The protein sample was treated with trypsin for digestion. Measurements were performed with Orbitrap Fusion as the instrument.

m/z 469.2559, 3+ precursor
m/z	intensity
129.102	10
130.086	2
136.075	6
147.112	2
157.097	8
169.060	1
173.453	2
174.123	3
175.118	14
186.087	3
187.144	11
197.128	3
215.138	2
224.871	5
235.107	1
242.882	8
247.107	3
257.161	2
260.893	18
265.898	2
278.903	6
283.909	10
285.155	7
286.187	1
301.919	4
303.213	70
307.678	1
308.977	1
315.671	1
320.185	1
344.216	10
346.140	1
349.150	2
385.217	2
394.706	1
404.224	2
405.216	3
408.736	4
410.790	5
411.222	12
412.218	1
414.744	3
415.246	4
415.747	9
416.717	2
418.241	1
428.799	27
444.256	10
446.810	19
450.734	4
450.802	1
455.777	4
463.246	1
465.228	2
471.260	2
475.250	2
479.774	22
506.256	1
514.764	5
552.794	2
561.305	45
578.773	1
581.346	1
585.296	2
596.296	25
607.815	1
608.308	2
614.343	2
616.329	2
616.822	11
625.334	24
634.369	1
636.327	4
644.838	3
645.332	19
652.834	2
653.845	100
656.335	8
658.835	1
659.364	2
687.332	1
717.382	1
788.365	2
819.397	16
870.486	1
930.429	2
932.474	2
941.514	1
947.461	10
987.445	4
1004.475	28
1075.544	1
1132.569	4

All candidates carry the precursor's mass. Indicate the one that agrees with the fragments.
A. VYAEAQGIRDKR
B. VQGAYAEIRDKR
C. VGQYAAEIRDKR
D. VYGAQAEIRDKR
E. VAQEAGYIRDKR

VGQYAAEIRDKR, listed as C. b and y ions matched to peaks: 6 for A, 10 for B, 13 for C, 8 for D and 6 for E.

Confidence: almost certain, 99%
Ion assignments:
- a2, 129.102
- Y immonium, 136.075
- b2, 157.097
- y1, 175.118
- int GQ, 186.087
- int YA, 235.107
- a3, 257.161
- b3, 285.155
- y2-NH3, 286.187
- y2, 303.213
- y5++, 344.216
- int GQY, 349.150
- int IRD, 385.217
- y6++, 408.736
- y3, 418.241
- y7++, 444.256
- y8-NH3++, 471.260
- y8++, 479.774
- y9-NH3++, 552.794
- y9++, 561.305
- b11-NH3++, 607.815
- b11++, 616.329
- y10-NH3++, 616.822
- y10++, 625.334
- y11-H2O++, 644.838
- y11-NH3++, 645.332
- y11++, 653.845
- y8-NH3, 941.514